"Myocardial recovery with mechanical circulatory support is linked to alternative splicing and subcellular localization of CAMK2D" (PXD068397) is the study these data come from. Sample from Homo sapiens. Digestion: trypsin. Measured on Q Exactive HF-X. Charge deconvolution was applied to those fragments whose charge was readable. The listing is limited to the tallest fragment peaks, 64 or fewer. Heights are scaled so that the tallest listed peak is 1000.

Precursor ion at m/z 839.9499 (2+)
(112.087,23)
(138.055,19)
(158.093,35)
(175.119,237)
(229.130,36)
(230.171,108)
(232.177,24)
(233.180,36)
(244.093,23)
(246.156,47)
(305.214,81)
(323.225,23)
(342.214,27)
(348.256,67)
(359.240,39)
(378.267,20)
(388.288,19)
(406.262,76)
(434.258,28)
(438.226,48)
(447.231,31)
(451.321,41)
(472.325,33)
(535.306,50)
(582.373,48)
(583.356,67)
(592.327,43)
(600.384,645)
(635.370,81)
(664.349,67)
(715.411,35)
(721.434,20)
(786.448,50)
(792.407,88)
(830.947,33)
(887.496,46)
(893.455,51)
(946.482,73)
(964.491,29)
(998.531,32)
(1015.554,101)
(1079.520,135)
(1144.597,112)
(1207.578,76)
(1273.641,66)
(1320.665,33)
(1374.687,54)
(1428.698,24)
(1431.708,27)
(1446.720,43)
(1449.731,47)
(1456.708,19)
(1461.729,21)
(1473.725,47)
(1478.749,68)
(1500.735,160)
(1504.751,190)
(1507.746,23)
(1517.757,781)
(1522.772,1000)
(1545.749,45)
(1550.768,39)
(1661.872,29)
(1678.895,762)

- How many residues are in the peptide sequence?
  Its length is 12 residues.

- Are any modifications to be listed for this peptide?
  Yes, it is modified: a TMTpro tag on the N-terminus and deamidation on Q3.

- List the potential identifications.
  [TMTpro]-TEQ[Deamidated]QTADQLLAR, 0.99

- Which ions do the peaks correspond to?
  * 112.09 = immonium R-NH3
* 158.09 = y1-NH3
* 175.12 = y1
* 229.13 = y2-NH3
* 246.16 = y2
* 305.21 = tag ion
* 342.21 = y3-NH3
* 359.24 = y3
* 378.27 = a1
* 406.26 = b1
* 472.33 = y4
* 535.31 = b2
* 583.36 = y5-NH3
* 600.38 = y5
* 664.35 = b3
* 715.41 = y6
* 786.45 = y7
* 792.41 = b4
* 830.95 = p-H2O²⁺
* 887.50 = y8
* 893.46 = b5
* 946.48 = b6-H2O
* 964.49 = b6
* 998.53 = y9-NH3
* 1015.55 = y9
* 1079.52 = b7
* 1144.60 = y10
* 1207.58 = b8
* 1273.64 = y11
* 1320.67 = b9
* 1678.90 = p

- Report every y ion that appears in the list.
  y1, y2, y3, y4, y5, y6, y7, y8, y9, y10 and y11.

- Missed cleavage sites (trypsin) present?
  None present.

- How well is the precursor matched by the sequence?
  The calculated m/z equals 839.9502; accordingly, the error equals -0.3 ppm.